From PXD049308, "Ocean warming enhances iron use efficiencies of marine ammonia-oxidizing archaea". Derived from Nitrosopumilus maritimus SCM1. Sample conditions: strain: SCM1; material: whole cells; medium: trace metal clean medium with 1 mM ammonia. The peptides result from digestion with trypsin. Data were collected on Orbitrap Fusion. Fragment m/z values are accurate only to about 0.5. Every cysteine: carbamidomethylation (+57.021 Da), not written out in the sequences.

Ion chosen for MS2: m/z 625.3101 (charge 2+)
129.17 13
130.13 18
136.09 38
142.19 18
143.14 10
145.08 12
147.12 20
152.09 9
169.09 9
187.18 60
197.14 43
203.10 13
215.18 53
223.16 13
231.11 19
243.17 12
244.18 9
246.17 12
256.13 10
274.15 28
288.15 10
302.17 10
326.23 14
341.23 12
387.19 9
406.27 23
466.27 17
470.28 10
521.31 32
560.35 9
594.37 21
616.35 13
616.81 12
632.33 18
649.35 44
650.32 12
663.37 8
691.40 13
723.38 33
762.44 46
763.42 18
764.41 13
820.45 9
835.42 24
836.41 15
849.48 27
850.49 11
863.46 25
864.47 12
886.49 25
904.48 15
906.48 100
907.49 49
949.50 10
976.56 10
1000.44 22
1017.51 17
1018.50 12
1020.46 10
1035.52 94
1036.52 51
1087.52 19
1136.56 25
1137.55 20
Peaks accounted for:
| m/z | ion |
|---|---|
| 147.12 | y1+ |
| 246.17 | y2+ |
| 406.27 | y3+ |
| 521.31 | y4+ |
| 649.35 | y5+ |
| 762.44 | y6+ |
| 849.48 | y7+ |
| 906.48 | y8+ |
| 1035.52 | y9+ |
| 1136.56 | y10+ |
| 215.18 | b2+ |
| 129.17 | y1-H2O+ |
| 130.13 | y1-NH3+ |
| 632.33 | y5-NH3+ |
| 1017.51 | y9-H2O+ |
| 197.14 | b2-H2O+ |
| 326.23 | b3-H2O+ |
| 470.28 | b5-H2O+ |
| 187.18 | a2+ |
| 616.35 | p-H2O++ |
| 650.32 | y5+ isotope |
| 763.42 | y6+ isotope |
| 850.49 | y7+ isotope |
| 907.49 | y8+ isotope |
| 1036.52 | y9+ isotope |
| 1137.55 | y10+ isotope |
What it could be: {"LTEGSIQDCVK": "confident"}
Chemical formula: C51H88N14O20S
Mass error: +2.9 ppm
Protein's organism: Nitrosopumilus maritimus
Order not shown by the fragments: none